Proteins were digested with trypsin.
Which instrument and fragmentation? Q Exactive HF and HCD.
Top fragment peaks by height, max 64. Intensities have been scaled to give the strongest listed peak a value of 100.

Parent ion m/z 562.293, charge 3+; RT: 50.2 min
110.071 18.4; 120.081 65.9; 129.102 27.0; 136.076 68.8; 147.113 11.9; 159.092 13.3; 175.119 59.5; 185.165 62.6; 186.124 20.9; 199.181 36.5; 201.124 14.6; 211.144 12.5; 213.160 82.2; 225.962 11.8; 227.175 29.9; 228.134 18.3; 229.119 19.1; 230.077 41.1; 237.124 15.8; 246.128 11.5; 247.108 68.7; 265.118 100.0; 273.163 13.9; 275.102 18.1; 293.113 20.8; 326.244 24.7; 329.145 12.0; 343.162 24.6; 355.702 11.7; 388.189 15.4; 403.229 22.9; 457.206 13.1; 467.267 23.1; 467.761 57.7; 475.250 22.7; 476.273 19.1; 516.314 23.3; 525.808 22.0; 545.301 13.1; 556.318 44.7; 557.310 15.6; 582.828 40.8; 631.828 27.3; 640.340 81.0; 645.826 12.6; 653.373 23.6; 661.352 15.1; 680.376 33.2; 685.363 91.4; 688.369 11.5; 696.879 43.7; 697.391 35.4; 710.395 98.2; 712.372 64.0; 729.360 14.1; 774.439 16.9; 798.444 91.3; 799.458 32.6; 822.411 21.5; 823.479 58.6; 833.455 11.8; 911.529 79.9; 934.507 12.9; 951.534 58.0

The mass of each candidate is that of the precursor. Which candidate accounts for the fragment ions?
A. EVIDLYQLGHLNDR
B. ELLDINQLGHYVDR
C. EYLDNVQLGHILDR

C, EYLDNVQLGHILDR. The matched b and y ions number 2 for A, 1 for B and 14 for C.

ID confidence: 0.99
Fragment annotation: 110.07 immonium H, 136.08 immonium Y, 175.12 y1, 199.18 int. IL-CO, 201.12 int. LD-CO, 227.18 int. IL, 228.13 int. VQ, 229.12 int. LD, 230.08 int. DN, 265.12 a2, 275.10 b2-H2O, 293.11 b2, 329.15 int. DNV, 343.16 int. LDN, 355.70 y6 2+, 388.19 b3-H2O, 403.23 y3, 457.21 int. DNVQ, 467.27 y8-H2O 2+, 467.76 y8-NH3 2+, 476.27 y8 2+, 516.31 y4, 525.81 y9 2+, 582.83 y10 2+, 631.83 y11-NH3 2+, 640.34 y11 2+, 653.37 y5, 688.37 y12-NH3 2+, 696.88 y12 2+, 710.40 y6, 823.48 y7, 934.51 y8-NH3, 951.53 y8